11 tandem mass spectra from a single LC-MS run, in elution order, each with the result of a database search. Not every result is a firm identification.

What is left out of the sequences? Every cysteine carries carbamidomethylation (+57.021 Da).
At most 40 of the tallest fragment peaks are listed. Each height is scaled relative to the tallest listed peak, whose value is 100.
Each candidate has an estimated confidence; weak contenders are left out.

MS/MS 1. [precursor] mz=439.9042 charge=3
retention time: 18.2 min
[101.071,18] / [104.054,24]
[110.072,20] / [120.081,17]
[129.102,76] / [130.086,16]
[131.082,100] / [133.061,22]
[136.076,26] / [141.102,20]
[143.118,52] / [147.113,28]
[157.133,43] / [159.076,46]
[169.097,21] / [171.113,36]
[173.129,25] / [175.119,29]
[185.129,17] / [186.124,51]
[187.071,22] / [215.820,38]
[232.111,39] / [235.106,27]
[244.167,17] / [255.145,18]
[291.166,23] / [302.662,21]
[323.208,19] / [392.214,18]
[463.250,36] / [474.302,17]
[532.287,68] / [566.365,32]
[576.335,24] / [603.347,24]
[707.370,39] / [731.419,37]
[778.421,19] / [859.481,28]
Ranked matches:
* SADALQAKPYPR with an M+1 precursor, 90%
Formula: C58H93N17O18
Bonds covered: 5 of 11
Observed mass: 1316.691 Da (M+1 peak)
Fragment matches:
[101.071,18] (imm Q) / [104.054,24] (n/a)
[110.072,20] (n/a) / [120.081,17] (n/a)
[129.102,76] (n/a) / [130.086,16] (n/a)
[131.082,100] (a2+) / [133.061,22] (n/a)
[136.076,26] (imm Y) / [141.102,20] (n/a)
[143.118,52] (n/a) / [147.113,28] (n/a)
[157.133,43] (n/a) / [159.076,46] (b2+)
[169.097,21] (n/a) / [171.113,36] (n/a)
[173.129,25] (n/a) / [175.119,29] (y1+)
[185.129,17] (n/a) / [186.124,51] (n/a)
[187.071,22] (n/a) / [215.820,38] (n/a)
[232.111,39] (n/a) / [235.106,27] (n/a)
[244.167,17] (n/a) / [255.145,18] (y2-NH3+)
[291.166,23] (n/a) / [302.662,21] (n/a)
[323.208,19] (n/a) / [392.214,18] (n/a)
[463.250,36] (n/a) / [474.302,17] (n/a)
[532.287,68] (y4+) / [566.365,32] (n/a)
[576.335,24] (n/a) / [603.347,24] (n/a)
[707.370,39] (n/a) / [731.419,37] (y6+)
[778.421,19] (n/a) / [859.481,28] (y7+)

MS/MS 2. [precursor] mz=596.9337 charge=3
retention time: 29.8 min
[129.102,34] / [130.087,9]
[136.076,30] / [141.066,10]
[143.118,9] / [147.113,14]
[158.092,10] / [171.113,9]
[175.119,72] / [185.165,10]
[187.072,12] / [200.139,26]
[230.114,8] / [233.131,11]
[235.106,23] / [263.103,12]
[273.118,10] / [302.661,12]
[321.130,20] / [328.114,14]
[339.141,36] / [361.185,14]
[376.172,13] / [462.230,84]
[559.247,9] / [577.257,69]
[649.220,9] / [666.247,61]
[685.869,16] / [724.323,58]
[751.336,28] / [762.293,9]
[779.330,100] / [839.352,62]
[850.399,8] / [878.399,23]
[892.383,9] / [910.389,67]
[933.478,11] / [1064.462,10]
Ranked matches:
* SNHPDDIVADFDTADR with an M+1 precursor, 99%
Formula: C74H110N22O30
Bonds covered: 10 of 15
Observed mass: 1787.779 Da (M+1 peak)
Fragment matches:
[129.102,34] (n/a) / [130.087,9] (n/a)
[136.076,30] (n/a) / [141.066,10] (n/a)
[143.118,9] (int(VA-CO)) / [147.113,14] (n/a)
[158.092,10] (y1-NH3+) / [171.113,9] (int(VA))
[175.119,72] (y1+) / [185.165,10] (n/a)
[187.072,12] (int(AD)) / [200.139,26] (n/a)
[230.114,8] (n/a) / [233.131,11] (n/a)
[235.106,23] (int(DF-CO)) / [263.103,12] (int(DF))
[273.118,10] (y2-NH3+) / [302.661,12] (n/a)
[321.130,20] (b3-H2O+) / [328.114,14] (int(PDD))
[339.141,36] (b3+) / [361.185,14] (y3+)
[376.172,13] (n/a) / [462.230,84] (y4+)
[559.247,9] (y5-H2O+) / [577.257,69] (y5+)
[649.220,9] (b6-NH3+) / [666.247,61] (b6+)
[685.869,16] (n/a) / [724.323,58] (y6+)
[751.336,28] (a7+) / [762.293,9] (n/a)
[779.330,100] (b7+) / [839.352,62] (y7+)
[850.399,8] (a8+) / [878.399,23] (b8+)
[892.383,9] (y8-H2O+) / [910.389,67] (y8+)
[933.478,11] (n/a) / [1064.462,10] (b10+)

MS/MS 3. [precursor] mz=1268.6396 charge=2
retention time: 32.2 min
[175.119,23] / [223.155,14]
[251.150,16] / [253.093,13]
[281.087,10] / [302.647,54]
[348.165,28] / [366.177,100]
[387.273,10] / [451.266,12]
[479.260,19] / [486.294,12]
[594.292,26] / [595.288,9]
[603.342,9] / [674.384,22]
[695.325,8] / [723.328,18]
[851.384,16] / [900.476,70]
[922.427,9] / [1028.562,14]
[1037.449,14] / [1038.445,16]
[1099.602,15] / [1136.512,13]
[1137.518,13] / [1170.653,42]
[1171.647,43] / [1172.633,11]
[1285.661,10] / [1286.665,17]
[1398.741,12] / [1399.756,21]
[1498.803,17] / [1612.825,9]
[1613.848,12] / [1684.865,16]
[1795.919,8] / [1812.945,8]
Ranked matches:
* IDHLDEQADVLDAAKPEASEVIR with an M+2 precursor, 99%
Formula: C108H176N30O40
Bonds covered: 17 of 22
Observed mass: 2535.265 Da (M+2 peak)
Fragment matches:
[175.119,23] (y1+) / [223.155,14] (int(HL-CO))
[251.150,16] (int(HL)) / [253.093,13] (int(DH))
[281.087,10] (n/a) / [302.647,54] (n/a)
[348.165,28] (b3-H2O+) / [366.177,100] (b3+)
[387.273,10] (y3+) / [451.266,12] (a4+)
[479.260,19] (b4+) / [486.294,12] (n/a)
[594.292,26] (b5+) / [595.288,9] (n/a)
[603.342,9] (y5+) / [674.384,22] (y6+)
[695.325,8] (n/a) / [723.328,18] (b6+)
[851.384,16] (b7+) / [900.476,70] (y8+)
[922.427,9] (b8+) / [1028.562,14] (y9+)
[1037.449,14] (b9+) / [1038.445,16] (b9+ M+1)
[1099.602,15] (y10+) / [1136.512,13] (b10+)
[1137.518,13] (b10+ M+1) / [1170.653,42] (y11+)
[1171.647,43] (y11+ M+1) / [1172.633,11] (n/a)
[1285.661,10] (y12+) / [1286.665,17] (y12+ M+1)
[1398.741,12] (y13+) / [1399.756,21] (y13+ M+1)
[1498.803,17] (n/a) / [1612.825,9] (y15+)
[1613.848,12] (n/a) / [1684.865,16] (n/a)
[1795.919,8] (n/a) / [1812.945,8] (n/a)

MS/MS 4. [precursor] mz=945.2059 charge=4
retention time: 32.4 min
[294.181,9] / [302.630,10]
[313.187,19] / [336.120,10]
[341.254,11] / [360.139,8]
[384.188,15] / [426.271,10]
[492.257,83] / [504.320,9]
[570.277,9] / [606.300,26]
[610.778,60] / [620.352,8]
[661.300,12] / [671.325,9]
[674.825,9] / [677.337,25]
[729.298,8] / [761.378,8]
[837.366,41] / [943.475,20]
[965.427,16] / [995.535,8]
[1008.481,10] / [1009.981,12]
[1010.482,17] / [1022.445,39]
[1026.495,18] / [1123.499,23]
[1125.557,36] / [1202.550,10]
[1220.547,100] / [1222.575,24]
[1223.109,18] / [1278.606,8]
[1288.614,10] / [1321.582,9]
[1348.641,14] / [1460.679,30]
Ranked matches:
* KLVYSSSCTVYGDPSKLPLTEETPTGQCANPYGR with an M+2 precursor, 90%
Formula: C163H255N43O56S2
Bonds covered: 16 of 33
Observed mass: 3776.794 Da (M+2 peak)
Fragment matches:
[294.181,9] (n/a) / [302.630,10] (n/a)
[313.187,19] (int(PSK)) / [336.120,10] (int(YGD))
[341.254,11] (b3+) / [360.139,8] (int(TEE))
[384.188,15] (int(PTGQ)) / [426.271,10] (int(PSKL))
[492.257,83] (y4+) / [504.320,9] (b4+)
[570.277,9] (int(PLTEE)) / [606.300,26] (y5+)
[610.778,60] (y11++) / [620.352,8] (n/a)
[661.300,12] (y12++) / [671.325,9] (int(PLTEET))
[674.825,9] (n/a) / [677.337,25] (y6+)
[729.298,8] (n/a) / [761.378,8] (n/a)
[837.366,41] (y7+) / [943.475,20] (b17++)
[965.427,16] (y8+) / [995.535,8] (n/a)
[1008.481,10] (b9-H2O+) / [1009.981,12] (n/a)
[1010.482,17] (n/a) / [1022.445,39] (y9+)
[1026.495,18] (b9+) / [1123.499,23] (y10+)
[1125.557,36] (b10+) / [1202.550,10] (y11-H2O+)
[1220.547,100] (y11+) / [1222.575,24] (n/a)
[1223.109,18] (n/a) / [1278.606,8] (n/a)
[1288.614,10] (b11+) / [1321.582,9] (y12+)
[1348.641,14] (n/a) / [1460.679,30] (b13+)

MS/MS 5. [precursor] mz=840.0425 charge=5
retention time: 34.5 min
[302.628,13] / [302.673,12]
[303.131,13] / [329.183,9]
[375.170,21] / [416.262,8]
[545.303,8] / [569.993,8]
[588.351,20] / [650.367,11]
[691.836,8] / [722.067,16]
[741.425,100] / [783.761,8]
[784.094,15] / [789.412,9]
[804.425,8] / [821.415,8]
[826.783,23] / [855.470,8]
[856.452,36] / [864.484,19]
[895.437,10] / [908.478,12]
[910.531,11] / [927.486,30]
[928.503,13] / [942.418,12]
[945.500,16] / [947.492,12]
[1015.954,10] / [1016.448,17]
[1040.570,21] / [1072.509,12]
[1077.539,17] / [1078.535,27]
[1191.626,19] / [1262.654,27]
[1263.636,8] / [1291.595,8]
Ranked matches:
* RLEVEIVAHKPAVHQVTQQGQELMSNTELADPVEIQR with an M+3 precursor, 70%
* RLEVEIVAHKPAVHQVTQQGQELMSN(+0.98)TELADPVEIQR with an M+2 precursor, 5%
The extra dalton could be deamidation or an isotope peak.
Observed mass: 4195.176 Da (M+3 peak)
Fragment matches for the first candidate:
[302.628,13] (n/a) / [302.673,12] (n/a)
[303.131,13] (int(SNT)) / [329.183,9] (int(QVT))
[375.170,21] (n/a) / [416.262,8] (y3+)
[545.303,8] (y4+) / [569.993,8] (b15+++)
[588.351,20] (b10++) / [650.367,11] (n/a)
[691.836,8] (n/a) / [722.067,16] (b19+++)
[741.425,100] (y6+) / [783.761,8] (b21+++)
[784.094,15] (b21+++ M+1) / [789.412,9] (n/a)
[804.425,8] (n/a) / [821.415,8] (n/a)
[826.783,23] (b22+++) / [855.470,8] (n/a)
[856.452,36] (y7+) / [864.484,19] (b23+++)
[895.437,10] (n/a) / [908.478,12] (n/a)
[910.531,11] (b8+) / [927.486,30] (y8+)
[928.503,13] (n/a) / [942.418,12] (n/a)
[945.500,16] (n/a) / [947.492,12] (n/a)
[1015.954,10] (n/a) / [1016.448,17] (n/a)
[1040.570,21] (y9+) / [1072.509,12] (n/a)
[1077.539,17] (n/a) / [1078.535,27] (n/a)
[1191.626,19] (n/a) / [1262.654,27] (n/a)
[1263.636,8] (n/a) / [1291.595,8] (n/a)

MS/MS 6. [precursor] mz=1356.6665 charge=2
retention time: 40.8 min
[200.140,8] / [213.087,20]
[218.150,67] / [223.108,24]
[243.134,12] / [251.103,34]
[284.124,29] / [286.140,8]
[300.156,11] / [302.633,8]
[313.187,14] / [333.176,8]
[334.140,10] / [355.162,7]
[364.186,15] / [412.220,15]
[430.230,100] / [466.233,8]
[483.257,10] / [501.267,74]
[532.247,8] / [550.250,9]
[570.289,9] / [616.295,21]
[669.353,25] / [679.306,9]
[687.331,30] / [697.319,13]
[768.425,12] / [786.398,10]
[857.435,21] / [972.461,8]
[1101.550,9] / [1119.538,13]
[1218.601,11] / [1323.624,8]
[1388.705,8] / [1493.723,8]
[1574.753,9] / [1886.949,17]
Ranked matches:
* SYIEGFQPSKADAVVFDAVADAPDAK with an M+1 precursor, 99%
Formula: C122H183N29O41
Bonds covered: 17 of 25
Observed mass: 2711.318 Da (M+1 peak)
Fragment matches:
[200.140,8] (y2-H2O+) / [213.087,20] (int(PD))
[218.150,67] (y2+) / [223.108,24] (a2+)
[243.134,12] (int(IE)) / [251.103,34] (b2+)
[284.124,29] (int(DAP)) / [286.140,8] (int(DAV))
[300.156,11] (int(IEG)) / [302.633,8] (n/a)
[313.187,14] (int(PSK)) / [333.176,8] (y3+)
[334.140,10] (int(EGF)) / [355.162,7] (int(ADAP))
[364.186,15] (b3+) / [412.220,15] (y4-H2O+)
[430.230,100] (y4+) / [466.233,8] (n/a)
[483.257,10] (y5-H2O+) / [501.267,74] (y5+)
[532.247,8] (n/a) / [550.250,9] (b5+)
[570.289,9] (int(PSKADA)) / [616.295,21] (y6+)
[669.353,25] (n/a) / [679.306,9] (b6-H2O+)
[687.331,30] (y7+) / [697.319,13] (b6+)
[768.425,12] (n/a) / [786.398,10] (y8+)
[857.435,21] (y9+) / [972.461,8] (y10+)
[1101.550,9] (n/a) / [1119.538,13] (y11+)
[1218.601,11] (y12+) / [1323.624,8] (b12+)
[1388.705,8] (y14+) / [1493.723,8] (b14+)
[1574.753,9] (n/a) / [1886.949,17] (y19+)

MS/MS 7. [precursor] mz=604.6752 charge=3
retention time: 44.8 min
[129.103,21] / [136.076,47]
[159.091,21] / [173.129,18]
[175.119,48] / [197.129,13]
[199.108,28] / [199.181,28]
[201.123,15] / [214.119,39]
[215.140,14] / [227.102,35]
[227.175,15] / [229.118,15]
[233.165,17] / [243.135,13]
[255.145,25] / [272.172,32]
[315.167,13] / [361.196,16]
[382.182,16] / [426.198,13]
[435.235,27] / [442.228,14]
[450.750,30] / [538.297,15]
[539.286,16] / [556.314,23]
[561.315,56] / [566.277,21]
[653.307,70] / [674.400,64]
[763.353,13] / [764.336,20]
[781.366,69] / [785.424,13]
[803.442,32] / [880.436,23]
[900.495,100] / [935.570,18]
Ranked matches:
* LIQNSLIEPELSLWR with an M+1 precursor, 99%
Formula: C83H135N21O24
Bonds covered: 8 of 14
Observed mass: 1811.004 Da (M+1 peak)
Fragment matches:
[129.103,21] (n/a) / [136.076,47] (n/a)
[159.091,21] (imm W) / [173.129,18] (int(SL-CO))
[175.119,48] (y1+) / [197.129,13] (n/a)
[199.108,28] (int(EP-CO)) / [199.181,28] (a2+)
[201.123,15] (int(SL)) / [214.119,39] (n/a)
[215.140,14] (int(IE-CO)) / [227.102,35] (int(EP))
[227.175,15] (b2+) / [229.118,15] (n/a)
[233.165,17] (n/a) / [243.135,13] (int(IE))
[255.145,25] (n/a) / [272.172,32] (n/a)
[315.167,13] (int(NSL)) / [361.196,16] (y2+)
[382.182,16] (n/a) / [426.198,13] (n/a)
[435.235,27] (n/a) / [442.228,14] (n/a)
[450.750,30] (y7++) / [538.297,15] (b5-H2O+)
[539.286,16] (b5-NH3+) / [556.314,23] (b5+)
[561.315,56] (y4+) / [566.277,21] (n/a)
[653.307,70] (n/a) / [674.400,64] (y5+)
[763.353,13] (n/a) / [764.336,20] (n/a)
[781.366,69] (n/a) / [785.424,13] (y6-H2O+)
[803.442,32] (y6+) / [880.436,23] (n/a)
[900.495,100] (y7+) / [935.570,18] (n/a)

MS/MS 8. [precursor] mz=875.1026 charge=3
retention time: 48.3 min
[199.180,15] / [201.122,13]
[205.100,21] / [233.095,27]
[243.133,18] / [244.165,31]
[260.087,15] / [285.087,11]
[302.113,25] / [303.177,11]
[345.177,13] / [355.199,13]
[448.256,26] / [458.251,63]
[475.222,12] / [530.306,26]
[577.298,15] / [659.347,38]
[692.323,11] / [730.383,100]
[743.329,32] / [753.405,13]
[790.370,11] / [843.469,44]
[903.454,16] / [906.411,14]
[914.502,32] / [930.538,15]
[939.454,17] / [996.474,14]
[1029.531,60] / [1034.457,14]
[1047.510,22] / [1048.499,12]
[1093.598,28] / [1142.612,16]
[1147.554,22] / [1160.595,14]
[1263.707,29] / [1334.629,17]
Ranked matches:
* SAKPDQYLNTTDFLDAIAENLQR, 99%
Formula: C114H179N31O40
Bonds covered: 11 of 22
Observed mass: 2622.286 Da
Peptide ends: one end was not made by the enzyme
Fragment matches:
[199.180,15] (n/a) / [201.122,13] (n/a)
[205.100,21] (n/a) / [233.095,27] (n/a)
[243.133,18] (n/a) / [244.165,31] (n/a)
[260.087,15] (n/a) / [285.087,11] (n/a)
[302.113,25] (n/a) / [303.177,11] (y2+)
[345.177,13] (n/a) / [355.199,13] (n/a)
[448.256,26] (n/a) / [458.251,63] (n/a)
[475.222,12] (n/a) / [530.306,26] (y4+)
[577.298,15] (n/a) / [659.347,38] (y5+)
[692.323,11] (n/a) / [730.383,100] (y6+)
[743.329,32] (n/a) / [753.405,13] (n/a)
[790.370,11] (b7+) / [843.469,44] (y7+)
[903.454,16] (b8+) / [906.411,14] (n/a)
[914.502,32] (y8+) / [930.538,15] (n/a)
[939.454,17] (n/a) / [996.474,14] (n/a)
[1029.531,60] (y9+) / [1034.457,14] (n/a)
[1047.510,22] (b19++) / [1048.499,12] (n/a)
[1093.598,28] (n/a) / [1142.612,16] (y10+)
[1147.554,22] (n/a) / [1160.595,14] (n/a)
[1263.707,29] (n/a) / [1334.629,17] (b12+)

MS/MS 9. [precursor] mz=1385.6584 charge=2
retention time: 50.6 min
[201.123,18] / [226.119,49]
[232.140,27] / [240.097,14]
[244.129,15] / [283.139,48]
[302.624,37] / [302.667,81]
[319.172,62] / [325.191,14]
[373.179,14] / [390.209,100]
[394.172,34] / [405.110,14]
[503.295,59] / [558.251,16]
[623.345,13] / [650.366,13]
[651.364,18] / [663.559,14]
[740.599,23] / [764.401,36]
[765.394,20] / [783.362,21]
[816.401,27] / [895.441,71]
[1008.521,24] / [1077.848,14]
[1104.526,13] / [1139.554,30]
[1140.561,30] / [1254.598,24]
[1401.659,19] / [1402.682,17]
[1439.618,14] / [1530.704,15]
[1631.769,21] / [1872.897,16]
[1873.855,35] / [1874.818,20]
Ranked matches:
* SGVEQGPQINQTQ(+0.98)FDMIMNFIASGR with an M+1 precursor, 85%
Formula: C118H185N33O40S2
Bonds covered: 17 of 24
Observed mass: 2769.302 Da (M+1 peak)
Fragment matches:
[201.123,18] (n/a) / [226.119,49] (b3-H2O+)
[232.140,27] (y2+) / [240.097,14] (n/a)
[244.129,15] (b3+) / [283.139,48] (int(QGP))
[302.624,37] (n/a) / [302.667,81] (n/a)
[319.172,62] (y3+) / [325.191,14] (n/a)
[373.179,14] (n/a) / [390.209,100] (y4+)
[394.172,34] (n/a) / [405.110,14] (n/a)
[503.295,59] (y5+) / [558.251,16] (b6+)
[623.345,13] (n/a) / [650.366,13] (y6+)
[651.364,18] (y6+ M+1) / [663.559,14] (n/a)
[740.599,23] (n/a) / [764.401,36] (y7+)
[765.394,20] (n/a) / [783.362,21] (b8+)
[816.401,27] (n/a) / [895.441,71] (y8+)
[1008.521,24] (y9+) / [1077.848,14] (n/a)
[1104.526,13] (n/a) / [1139.554,30] (y10+)
[1140.561,30] (y10+ M+1) / [1254.598,24] (y11+)
[1401.659,19] (y12+) / [1402.682,17] (n/a)
[1439.618,14] (n/a) / [1530.704,15] (y13+)
[1631.769,21] (y14+) / [1872.897,16] (n/a)
[1873.855,35] (y16+) / [1874.818,20] (n/a)

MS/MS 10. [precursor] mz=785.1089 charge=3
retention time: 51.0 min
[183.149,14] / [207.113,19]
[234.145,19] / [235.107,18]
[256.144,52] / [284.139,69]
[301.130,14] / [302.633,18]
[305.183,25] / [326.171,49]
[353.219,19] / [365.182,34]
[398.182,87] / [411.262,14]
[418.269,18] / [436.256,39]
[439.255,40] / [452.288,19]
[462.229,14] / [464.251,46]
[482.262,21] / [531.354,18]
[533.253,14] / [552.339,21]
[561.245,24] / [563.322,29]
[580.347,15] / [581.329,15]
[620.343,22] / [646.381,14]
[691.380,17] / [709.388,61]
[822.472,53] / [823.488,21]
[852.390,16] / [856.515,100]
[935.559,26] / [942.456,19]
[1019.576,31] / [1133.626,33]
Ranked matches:
* EPVGVVGAIIPWNYPLDLIASK with an M+2 precursor, 99%
Formula: C112H175N25O30
Bonds covered: 14 of 21
Observed mass: 2352.305 Da (M+2 peak)
Fragment matches:
[183.149,14] (n/a) / [207.113,19] (n/a)
[234.145,19] (y2+) / [235.107,18] (n/a)
[256.144,52] (int(PW-CO)) / [284.139,69] (int(PW))
[301.130,14] (int(WN)) / [302.633,18] (n/a)
[305.183,25] (y3+) / [326.171,49] (b3+)
[353.219,19] (int(PVGV)) / [365.182,34] (b4-H2O+)
[398.182,87] (int(PWN)) / [411.262,14] (n/a)
[418.269,18] (y4+) / [436.256,39] (n/a)
[439.255,40] (int(PLDL)) / [452.288,19] (int(PVGVV))
[462.229,14] (n/a) / [464.251,46] (b5-H2O+)
[482.262,21] (b5+) / [531.354,18] (y5+)
[533.253,14] (n/a) / [552.339,21] (int(PLDLI))
[561.245,24] (int(PWNY)) / [563.322,29] (b6-H2O+)
[580.347,15] (n/a) / [581.329,15] (b6+)
[620.343,22] (b7-H2O+) / [646.381,14] (y6+)
[691.380,17] (b8-H2O+) / [709.388,61] (b8+)
[822.472,53] (b9+) / [823.488,21] (n/a)
[852.390,16] (n/a) / [856.515,100] (y8+)
[935.559,26] (b10+) / [942.456,19] (n/a)
[1019.576,31] (y9+) / [1133.626,33] (y10+)

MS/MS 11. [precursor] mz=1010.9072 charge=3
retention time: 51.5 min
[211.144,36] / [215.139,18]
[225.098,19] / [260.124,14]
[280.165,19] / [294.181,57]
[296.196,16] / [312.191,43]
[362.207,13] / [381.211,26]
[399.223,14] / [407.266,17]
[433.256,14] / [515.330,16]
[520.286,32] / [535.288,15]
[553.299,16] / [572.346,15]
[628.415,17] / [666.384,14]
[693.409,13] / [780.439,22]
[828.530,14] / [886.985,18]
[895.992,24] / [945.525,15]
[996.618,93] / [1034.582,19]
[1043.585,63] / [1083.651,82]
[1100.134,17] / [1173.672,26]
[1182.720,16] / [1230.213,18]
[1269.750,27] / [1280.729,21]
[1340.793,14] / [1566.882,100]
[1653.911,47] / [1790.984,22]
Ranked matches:
* TASPLTIFLPVVHSPEASVSPASLLAGLVR with an M+1 precursor, 99%
Formula: C139H229N35O40
Bonds covered: 18 of 29
Observed mass: 3029.700 Da (M+1 peak)
Fragment matches:
[211.144,36] (int(PL)) / [215.139,18] (int(LT))
[225.098,19] (int(HS)) / [260.124,14] (b3+)
[280.165,19] (n/a) / [294.181,57] (int(PLT-H2O))
[296.196,16] (int(PVV)) / [312.191,43] (int(PLT))
[362.207,13] (int(TIF)) / [381.211,26] (n/a)
[399.223,14] (int(SPLT)) / [407.266,17] (n/a)
[433.256,14] (int(PVVH)) / [515.330,16] (y5+)
[520.286,32] (int(PVVHS)) / [535.288,15] (n/a)
[553.299,16] (b6-H2O+) / [572.346,15] (int(PLTIF))
[628.415,17] (y6+) / [666.384,14] (b7-H2O+)
[693.409,13] (n/a) / [780.439,22] (n/a)
[828.530,14] (y8+) / [886.985,18] (y18-H2O++)
[895.992,24] (y18++) / [945.525,15] (y19++)
[996.618,93] (y10+) / [1034.582,19] (y21-H2O++)
[1043.585,63] (y21++) / [1083.651,82] (y11+)
[1100.134,17] (y22++) / [1173.672,26] (y23++)
[1182.720,16] (y12+) / [1230.213,18] (y24++)
[1269.750,27] (y13+) / [1280.729,21] (y25++)
[1340.793,14] (y14+) / [1566.882,100] (y16+)
[1653.911,47] (y17+) / [1790.984,22] (y18+)

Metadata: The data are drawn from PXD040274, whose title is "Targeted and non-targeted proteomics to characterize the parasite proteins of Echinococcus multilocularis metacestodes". The sample derives from Echinococcus multilocularis. Conditions of this sample: material: metacestode vesicle tissue; method: nanoLC C18, Q Exactive, data-dependent label-free. The proteins were cleaved with trypsin. Peptides were fragmented with HCD.